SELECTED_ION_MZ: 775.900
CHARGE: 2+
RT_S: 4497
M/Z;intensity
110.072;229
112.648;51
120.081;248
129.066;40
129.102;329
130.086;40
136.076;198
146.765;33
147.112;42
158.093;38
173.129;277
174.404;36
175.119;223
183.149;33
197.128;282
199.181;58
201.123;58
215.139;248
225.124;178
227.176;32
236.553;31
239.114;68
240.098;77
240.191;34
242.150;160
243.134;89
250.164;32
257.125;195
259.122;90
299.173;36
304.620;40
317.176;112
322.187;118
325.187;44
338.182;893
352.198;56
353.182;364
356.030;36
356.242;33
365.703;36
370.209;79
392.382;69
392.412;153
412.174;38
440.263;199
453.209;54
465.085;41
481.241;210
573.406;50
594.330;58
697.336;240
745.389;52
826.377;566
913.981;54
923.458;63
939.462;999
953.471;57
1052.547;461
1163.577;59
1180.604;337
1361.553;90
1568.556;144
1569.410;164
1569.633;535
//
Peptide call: EIQQLIEMLDYR [99%]
Modified residues: none
Elemental formula: C68H111N17O22S
Explained intensity: 57%
Bonds covered: 9 of 11
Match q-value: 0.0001
Protein match: Bcl2-associated athanogene, putative (G4LUU3)
Location: 133-144
Protein's organism: Schistosoma mansoni
Residues the ladder does not order: E1-I2, M8-L9
Matched peaks: 175.119 (y1), 338.182 (y2), 453.209 (y3), 697.336 (y5), 826.377 (y6), 939.462 (y7), 1052.547 (y8), 1180.604 (y9), 243.134 (b2), 158.093 (y1-17), 1163.577 (y9-17), 225.124 (b2-18), 353.182 (b3-18), 481.241 (b4-18), 594.330 (b5-18), 215.139 (a2), 199.181 (internal LI-28), 227.176 (internal LI), 242.150 (internal IQ), 257.125 (internal QQ), 370.209 (internal IQQ), 136.076 (Imm-Y)

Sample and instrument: Sample source (organism): Schistosoma mansoni. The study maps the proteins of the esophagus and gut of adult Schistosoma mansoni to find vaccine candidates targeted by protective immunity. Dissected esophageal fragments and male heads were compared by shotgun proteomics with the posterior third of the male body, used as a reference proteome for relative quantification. Sample details: material: esophageal fragment; time: adult, 45 days after mouse infection. The proteins were cleaved with trypsin.